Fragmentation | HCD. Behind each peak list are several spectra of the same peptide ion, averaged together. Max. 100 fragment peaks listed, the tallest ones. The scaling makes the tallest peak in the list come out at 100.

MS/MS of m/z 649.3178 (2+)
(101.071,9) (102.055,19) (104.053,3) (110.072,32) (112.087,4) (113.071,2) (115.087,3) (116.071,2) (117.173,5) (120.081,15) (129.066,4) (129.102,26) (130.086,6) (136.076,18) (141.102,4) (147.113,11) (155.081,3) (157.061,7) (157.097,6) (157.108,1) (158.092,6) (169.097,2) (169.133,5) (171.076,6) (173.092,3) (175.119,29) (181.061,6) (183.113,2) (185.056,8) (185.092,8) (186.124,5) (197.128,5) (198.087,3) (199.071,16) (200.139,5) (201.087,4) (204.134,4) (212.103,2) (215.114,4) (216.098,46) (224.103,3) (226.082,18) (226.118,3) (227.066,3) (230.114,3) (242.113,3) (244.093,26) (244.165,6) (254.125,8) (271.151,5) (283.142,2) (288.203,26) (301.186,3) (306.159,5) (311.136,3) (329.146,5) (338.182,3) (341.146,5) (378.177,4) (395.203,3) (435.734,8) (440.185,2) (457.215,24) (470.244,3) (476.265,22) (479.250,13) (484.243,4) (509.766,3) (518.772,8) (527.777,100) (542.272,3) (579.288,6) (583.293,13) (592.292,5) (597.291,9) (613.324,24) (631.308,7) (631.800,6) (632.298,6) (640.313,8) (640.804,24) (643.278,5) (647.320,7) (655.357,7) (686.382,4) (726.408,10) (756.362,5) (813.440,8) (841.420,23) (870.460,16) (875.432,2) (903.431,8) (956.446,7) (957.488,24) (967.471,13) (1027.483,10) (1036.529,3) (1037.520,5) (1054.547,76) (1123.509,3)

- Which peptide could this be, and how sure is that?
  NRAN[Deamidated]GELFYGR
Chance of being right: 0.98
Not ruled out: none found

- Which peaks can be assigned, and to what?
  102.06 Imm-E | 112.09 Imm-R-NH3 | 120.08 Imm-F | 136.08 Imm-Y | 157.11 y1-H2O+ | 158.09 y1-NH3+ | 175.12 y1+ | 215.11 y2-NH3+ | 254.13 b2-NH3+ | 271.15 b2+ | 378.18 y3-NH3+ | 395.20 y3+ | 440.19 b4-NH3+ | 457.22 b4+ | 542.27 y4+ | 583.29 y10-H2O++ | 592.29 y10++ | 640.31 precursor-H2O++ | 640.80 precursor-NH3++ | 643.28 b6+ | 655.36 y5+ | 756.36 b7+ | 841.42 y7+ | 875.43 a8+ | 903.43 b8+ | 956.45 y8+ | 1027.48 y9+ | 1123.51 b10+
Probably mixed in: NEPSGSLHGLMR (2+), giving 244.09 b2+ | 306.16 y2+ | 341.15 b3+ | 476.27 y4+ | 613.32 y5+ | 726.41 y6+ | 813.44 y7+ | 870.46 y8+ | 957.49 y9+ | 1054.55 y10+